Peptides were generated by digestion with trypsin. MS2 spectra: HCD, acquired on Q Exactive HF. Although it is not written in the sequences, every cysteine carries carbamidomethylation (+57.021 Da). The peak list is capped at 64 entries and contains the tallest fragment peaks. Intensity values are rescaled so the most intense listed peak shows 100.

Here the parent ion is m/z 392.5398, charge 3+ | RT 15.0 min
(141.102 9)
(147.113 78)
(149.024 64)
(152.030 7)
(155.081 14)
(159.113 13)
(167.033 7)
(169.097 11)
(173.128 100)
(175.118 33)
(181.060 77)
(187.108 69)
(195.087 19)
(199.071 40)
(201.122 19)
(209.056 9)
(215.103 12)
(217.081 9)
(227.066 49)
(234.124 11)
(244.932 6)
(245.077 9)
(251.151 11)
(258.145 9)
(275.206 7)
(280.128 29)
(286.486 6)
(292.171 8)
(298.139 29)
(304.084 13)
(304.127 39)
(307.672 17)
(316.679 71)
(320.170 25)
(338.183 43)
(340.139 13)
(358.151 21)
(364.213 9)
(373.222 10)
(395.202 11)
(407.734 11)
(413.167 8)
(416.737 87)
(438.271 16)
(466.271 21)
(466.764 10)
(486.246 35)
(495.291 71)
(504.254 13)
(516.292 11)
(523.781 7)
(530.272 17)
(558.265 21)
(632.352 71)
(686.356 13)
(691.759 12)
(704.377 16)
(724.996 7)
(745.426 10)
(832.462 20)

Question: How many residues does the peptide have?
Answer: Length: 10 residues.

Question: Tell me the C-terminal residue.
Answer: It is lysine (K).

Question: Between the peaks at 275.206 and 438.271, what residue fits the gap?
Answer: Difference 163.065, in line with tyrosine (Y) (residue mass 163.063).

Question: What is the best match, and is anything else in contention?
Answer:
1) EDVSLHGYKK (0.99)

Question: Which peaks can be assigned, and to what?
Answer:
416.737 y7^2
147.113 y1
632.352 y5
316.679 y5^2
495.291 y4
227.066 b2-H2O
338.183 internal SLH
486.246 internal HGYK
320.170 internal SLH-H2O
466.271 y8^2
358.151 internal HGY
832.462 y7
438.271 y3
407.734 y7-H2O^2
395.202 internal SLHG
745.426 y6
373.222 y6^2
245.077 b2
217.081 a2
413.167 b4-H2O
523.781 y9^2
275.206 y2